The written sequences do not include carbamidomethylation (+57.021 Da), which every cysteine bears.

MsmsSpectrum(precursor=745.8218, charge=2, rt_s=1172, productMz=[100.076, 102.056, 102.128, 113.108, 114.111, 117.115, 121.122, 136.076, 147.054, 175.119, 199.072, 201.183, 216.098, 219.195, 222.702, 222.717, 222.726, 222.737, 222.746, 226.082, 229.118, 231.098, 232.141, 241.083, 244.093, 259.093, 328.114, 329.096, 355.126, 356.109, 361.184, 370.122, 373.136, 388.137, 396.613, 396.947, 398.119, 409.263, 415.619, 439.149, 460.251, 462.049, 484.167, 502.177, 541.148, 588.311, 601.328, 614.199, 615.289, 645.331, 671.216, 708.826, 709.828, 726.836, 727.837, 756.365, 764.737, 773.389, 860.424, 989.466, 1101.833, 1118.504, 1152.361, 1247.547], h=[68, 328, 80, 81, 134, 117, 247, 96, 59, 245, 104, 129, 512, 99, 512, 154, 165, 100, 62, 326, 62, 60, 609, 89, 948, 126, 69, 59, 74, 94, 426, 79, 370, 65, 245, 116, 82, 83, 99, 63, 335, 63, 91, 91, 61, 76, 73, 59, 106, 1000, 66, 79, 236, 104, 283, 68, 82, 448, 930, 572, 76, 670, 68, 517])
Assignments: y1 +R (175.119), y2 +G (232.141), y3 +E (361.184), y4 +V (460.251), y5 +Q (588.311), y6 +G (645.331), y7 +Q (773.389), y8 +S (860.424), y9 +E (989.466), y10 +E (1118.504), y11 +E (1247.547), b2 +NE (244.093), b3 +E (373.136), b4 +E (502.177), y7-NH3 (756.365), b2-H2O (226.082), b3-H2O (355.126), b3-NH3 (356.109), b4-H2O (484.167), b5-NH3 (614.199), a2 (216.098), VE internal (229.118), EE-CO internal (231.098), EE-H2O internal (241.083), EE internal (259.093), EEE-H2O internal (370.122), EEE internal (388.137), imm(E) (102.056)
Sequence: NEEEESQGQVEGR
Confidence in the match: near certain
PTMs: none; Chemical formula: C57H91N19O28; Calculated monoisotopic mass: 1489.6281 Da; Error: +0.6 ppm; Matched intensity: 68%; Cleavages seen: 11 of 12; Protein match: E3 ubiquitin-protein ligase RNF123 (RNF123, Q5XPI4); Measured neutral mass: 1489.629 Da

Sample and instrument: Origin (species): Homo sapiens. Sample details: material: kidney tissue; method: LC-MS/MS, Q Exactive HF. Fragmentation was carried out by HCD.